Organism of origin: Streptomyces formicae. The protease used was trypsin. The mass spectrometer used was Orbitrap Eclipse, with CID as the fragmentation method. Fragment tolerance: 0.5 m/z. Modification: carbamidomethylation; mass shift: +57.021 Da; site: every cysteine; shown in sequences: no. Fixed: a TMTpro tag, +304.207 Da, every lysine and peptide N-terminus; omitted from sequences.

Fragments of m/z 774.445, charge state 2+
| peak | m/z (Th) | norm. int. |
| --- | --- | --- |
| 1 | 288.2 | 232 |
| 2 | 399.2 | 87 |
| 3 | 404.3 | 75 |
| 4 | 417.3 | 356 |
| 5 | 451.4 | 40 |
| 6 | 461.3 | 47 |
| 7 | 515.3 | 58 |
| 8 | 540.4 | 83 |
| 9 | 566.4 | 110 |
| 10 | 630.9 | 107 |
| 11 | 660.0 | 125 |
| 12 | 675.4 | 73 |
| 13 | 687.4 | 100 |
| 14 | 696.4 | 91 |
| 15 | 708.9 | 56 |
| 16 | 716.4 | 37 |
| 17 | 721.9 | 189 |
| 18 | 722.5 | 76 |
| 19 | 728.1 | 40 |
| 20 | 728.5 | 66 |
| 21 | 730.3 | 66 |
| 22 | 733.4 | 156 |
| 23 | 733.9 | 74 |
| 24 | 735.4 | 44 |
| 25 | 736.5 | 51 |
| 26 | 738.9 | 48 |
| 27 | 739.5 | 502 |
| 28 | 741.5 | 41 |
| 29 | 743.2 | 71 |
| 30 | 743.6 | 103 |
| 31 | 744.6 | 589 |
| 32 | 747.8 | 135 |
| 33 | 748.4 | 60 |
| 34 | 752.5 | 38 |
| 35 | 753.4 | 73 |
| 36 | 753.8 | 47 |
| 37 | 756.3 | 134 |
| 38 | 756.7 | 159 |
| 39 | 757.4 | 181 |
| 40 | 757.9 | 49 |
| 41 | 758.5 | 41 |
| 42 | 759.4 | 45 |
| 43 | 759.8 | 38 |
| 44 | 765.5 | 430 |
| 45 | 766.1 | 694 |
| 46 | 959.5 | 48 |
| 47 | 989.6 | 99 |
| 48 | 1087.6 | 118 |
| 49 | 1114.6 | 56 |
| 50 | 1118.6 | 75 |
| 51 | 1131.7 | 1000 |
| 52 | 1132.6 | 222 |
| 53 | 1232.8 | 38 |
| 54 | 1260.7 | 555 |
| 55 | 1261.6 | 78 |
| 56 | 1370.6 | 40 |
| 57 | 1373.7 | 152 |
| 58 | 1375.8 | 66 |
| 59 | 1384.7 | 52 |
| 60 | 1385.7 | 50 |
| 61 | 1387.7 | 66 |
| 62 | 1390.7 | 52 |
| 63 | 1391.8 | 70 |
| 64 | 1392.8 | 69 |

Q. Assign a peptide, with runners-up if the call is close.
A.
* RQVGSLADELR	probable

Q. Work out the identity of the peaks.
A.
y2	288.2
y3-H2O	399.2
y3	417.3
b1	461.3
y4-NH3	515.3
b8++	566.4
b9++	630.9
b10++	687.4
y6	716.4
b4-NH3	728.5
precursor-H2O++	765.5
y9	959.5
y10	1087.6
b8-NH3	1114.6
b8	1131.7
b8 isotope	1132.6
a9	1232.8
b9	1260.7
b9 isotope	1261.6
b10	1373.7

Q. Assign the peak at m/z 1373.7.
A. That's b10 at m/z 1373.7, in other words the first 10 residues (RQVGSLADEL), charge 1+.